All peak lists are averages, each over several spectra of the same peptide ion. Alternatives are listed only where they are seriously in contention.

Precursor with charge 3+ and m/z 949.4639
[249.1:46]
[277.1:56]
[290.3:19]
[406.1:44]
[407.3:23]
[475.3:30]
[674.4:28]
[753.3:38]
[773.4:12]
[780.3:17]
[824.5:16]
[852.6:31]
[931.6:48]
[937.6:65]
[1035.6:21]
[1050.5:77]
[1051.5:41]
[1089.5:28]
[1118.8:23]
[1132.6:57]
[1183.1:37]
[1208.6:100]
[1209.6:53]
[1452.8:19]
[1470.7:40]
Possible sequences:
1) FEEFEALAPQTIYVSATPGNYELEK (fairly high, 90%)
Modifications: none
Formula: C131H192N28O43
Intensity explained: 61%
Bond coverage: 8 of 24
Order not fixed by the main ion series: F1-E2, F4-A6, L7-A8, P9-I12, Y13-V14, S15-A16, P18-K25
Fragment annotation: a2 = 249.1; b2 = 277.1; b3 = 406.1; y8++ = 475.3; b6 = 753.3; b8 = 937.6; y9 = 1050.5; y9 iso1 = 1051.5; y11 = 1208.6; y11 iso1 = 1209.6; y13 = 1470.7

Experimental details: Species sampled: Escherichia coli. Fragmentation by HCD. Fragments were measured at unit resolution, so match them within 0.5 m/z.